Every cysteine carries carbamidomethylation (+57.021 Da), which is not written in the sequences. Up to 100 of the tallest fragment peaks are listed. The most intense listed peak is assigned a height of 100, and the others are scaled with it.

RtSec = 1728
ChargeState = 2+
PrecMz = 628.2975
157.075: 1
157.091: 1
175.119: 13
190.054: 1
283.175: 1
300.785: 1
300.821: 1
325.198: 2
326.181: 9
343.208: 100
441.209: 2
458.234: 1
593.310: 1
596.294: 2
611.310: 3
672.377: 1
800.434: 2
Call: (ac)-M(ox)EHQQQQLR
Probability correct: 90%
Not ruled out: none
Chemical formula: C50H82N18O18S
Mass error: +2.3 ppm
Intensity explained: 14%
Bonds covered: 4 of 8
Protein match: Mitochondrial import inner membrane translocase subunit Tim10 B (Timm10b, Q9R1B1)
Protein's organism: Rattus norvegicus
Precursor neutral mass: 1254.580 Da
Peak identities:
175.119: y1
800.434: y6
596.294: precursor-CH4SO++
672.377: y5
190.054: b1

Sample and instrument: Material from Rattus norvegicus was analysed. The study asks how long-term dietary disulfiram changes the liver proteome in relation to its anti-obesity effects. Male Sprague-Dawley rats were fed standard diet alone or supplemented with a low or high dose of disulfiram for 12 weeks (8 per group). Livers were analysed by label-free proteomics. The sample: strain: Sprague-Dawley; material: liver; treatment: none (standard diet alone); dose: 0 mg/kg body weight; medium: standard diet; time: 12 weeks. The protease used was trypsin. Note that the data were acquired on Q Exactive with HCD fragmentation.